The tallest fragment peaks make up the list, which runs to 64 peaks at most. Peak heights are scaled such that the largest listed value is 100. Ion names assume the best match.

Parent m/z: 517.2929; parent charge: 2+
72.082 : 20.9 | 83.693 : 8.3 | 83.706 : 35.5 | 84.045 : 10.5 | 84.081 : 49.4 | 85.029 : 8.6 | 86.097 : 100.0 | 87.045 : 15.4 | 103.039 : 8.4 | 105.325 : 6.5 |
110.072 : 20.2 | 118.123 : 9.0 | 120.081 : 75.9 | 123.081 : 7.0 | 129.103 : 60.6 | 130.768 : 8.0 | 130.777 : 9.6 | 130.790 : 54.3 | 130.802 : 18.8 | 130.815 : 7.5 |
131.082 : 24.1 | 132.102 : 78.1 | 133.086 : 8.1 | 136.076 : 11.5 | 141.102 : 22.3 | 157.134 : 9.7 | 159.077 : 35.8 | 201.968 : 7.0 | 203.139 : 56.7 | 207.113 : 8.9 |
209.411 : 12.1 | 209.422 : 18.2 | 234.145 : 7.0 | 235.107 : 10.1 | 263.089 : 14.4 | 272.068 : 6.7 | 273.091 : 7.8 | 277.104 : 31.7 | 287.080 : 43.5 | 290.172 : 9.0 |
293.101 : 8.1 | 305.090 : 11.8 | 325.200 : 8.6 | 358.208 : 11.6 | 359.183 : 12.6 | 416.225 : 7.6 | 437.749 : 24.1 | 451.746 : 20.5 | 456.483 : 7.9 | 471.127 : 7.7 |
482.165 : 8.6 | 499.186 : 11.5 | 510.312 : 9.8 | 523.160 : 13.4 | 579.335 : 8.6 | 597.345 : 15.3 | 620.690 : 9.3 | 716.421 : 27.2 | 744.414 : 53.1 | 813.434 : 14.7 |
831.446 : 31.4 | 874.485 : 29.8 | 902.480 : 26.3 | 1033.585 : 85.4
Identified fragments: 132.102: y(1)+ +L, 203.139: y(2)+ +A, 290.172: y(3)+ +S, 325.200: b(3)+ +APR, 510.312: b(5)+ +KG, 597.345: b(6)+ +S, 744.414: b(7)+ +F, 831.446: b(8)+ +S, 416.225: b(8)++, 902.480: b(9)+ +A, 451.746: b(9)++, 579.335: b(6)-H2O+, 813.434: b(8)-H2O+, 141.102: a(2)+, 716.421: a(7)+, 874.485: a(9)+, 84.081: imm. K-NH3, 86.097: imm. L/I, 120.081: imm. F
Leading candidate: APRKGSFSAL
Estimated confidence: near certain
Molecular formula: C46H76N14O13 | Precursor mass error: -0.4 ppm | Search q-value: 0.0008 | Taxon: Homo sapiens | Precursor neutral mass: 1032.571 Da | Order not fixed by the main ion series: A1-R3, K4-G5

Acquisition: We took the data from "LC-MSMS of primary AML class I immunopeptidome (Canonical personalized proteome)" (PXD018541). Biological source: Homo sapiens. The study sought tumor-specific antigens for an anti-leukemia vaccine by deep profiling of MHC class I-presented peptides from primary acute myeloid leukemia samples of 19 patients. Immunopeptidomes were searched against personalized canonical proteomes derived from each patient's RNA sequencing. One patient sample was expanded as a xenograft tumor in immunodeficient mice. Conditions of this sample: material: leukemic blasts; clinical group: acute myeloid leukemia; extract: MHC class I peptides. The peptides went into the measurement without being digested by a protease. Data acquired on Q Exactive HF.